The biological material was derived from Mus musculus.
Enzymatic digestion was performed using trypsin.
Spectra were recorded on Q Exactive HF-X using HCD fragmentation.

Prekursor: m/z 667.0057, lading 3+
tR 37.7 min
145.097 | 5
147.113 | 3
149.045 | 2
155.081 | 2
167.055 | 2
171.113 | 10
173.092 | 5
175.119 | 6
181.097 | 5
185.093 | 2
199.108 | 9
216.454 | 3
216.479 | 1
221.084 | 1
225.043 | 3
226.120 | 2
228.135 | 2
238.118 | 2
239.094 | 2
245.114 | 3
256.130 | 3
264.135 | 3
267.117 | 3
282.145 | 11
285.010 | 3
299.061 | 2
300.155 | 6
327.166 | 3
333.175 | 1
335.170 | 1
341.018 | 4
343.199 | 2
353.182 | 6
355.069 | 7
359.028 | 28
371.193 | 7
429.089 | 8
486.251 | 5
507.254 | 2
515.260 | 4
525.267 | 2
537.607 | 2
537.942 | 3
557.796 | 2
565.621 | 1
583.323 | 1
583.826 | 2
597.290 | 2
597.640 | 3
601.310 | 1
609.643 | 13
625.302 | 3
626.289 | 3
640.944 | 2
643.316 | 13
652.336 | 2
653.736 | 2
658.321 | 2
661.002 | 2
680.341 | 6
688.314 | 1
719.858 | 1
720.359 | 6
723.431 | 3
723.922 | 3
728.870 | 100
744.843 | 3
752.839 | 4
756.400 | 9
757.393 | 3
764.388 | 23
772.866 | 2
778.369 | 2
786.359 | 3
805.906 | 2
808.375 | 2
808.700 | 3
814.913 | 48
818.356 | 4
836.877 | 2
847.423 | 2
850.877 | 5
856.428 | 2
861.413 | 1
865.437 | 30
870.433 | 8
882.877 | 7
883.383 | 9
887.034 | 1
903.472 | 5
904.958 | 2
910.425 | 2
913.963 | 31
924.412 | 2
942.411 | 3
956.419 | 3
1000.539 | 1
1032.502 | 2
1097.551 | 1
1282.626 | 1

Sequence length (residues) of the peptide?
Residue count: 20.

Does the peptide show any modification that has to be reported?
No modifications to list.

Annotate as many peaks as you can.
y14++ (728.870), y16++ (814.913), y18++ (913.963), y17++ (865.437), y15++ (764.388), y12-NH3++ (643.316), y18+++ (609.643), int(TPT-H2O) (282.145), int(GL) (171.113), int(TP) (199.108), b4 (371.193), b4-H2O (353.182), y13++ (680.341), y14-NH3++ (720.359), y1 (175.119), int(TPT) (300.155), int(TP-H2O) (181.097), a2 (145.097), b2 (173.092), int(TAPG) (327.166), int(PGT) (256.130), y18-H2O++ (904.958), y16-H2O++ (805.906), y17-H2O++ (856.428), b6-H2O (525.267), b2-H2O (155.081), a4 (343.199), precursor-H2O+++ (661.002), y10++ (557.796), int(APG) (226.120), int(PGT-H2O) (238.118), int(SP) (185.093), y11++ (601.310), y14-H2O++ (719.858), y10-NH3 (1097.551)

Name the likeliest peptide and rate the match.
ATPTTAPGTSPRANGLAMER
Conf.: 0.99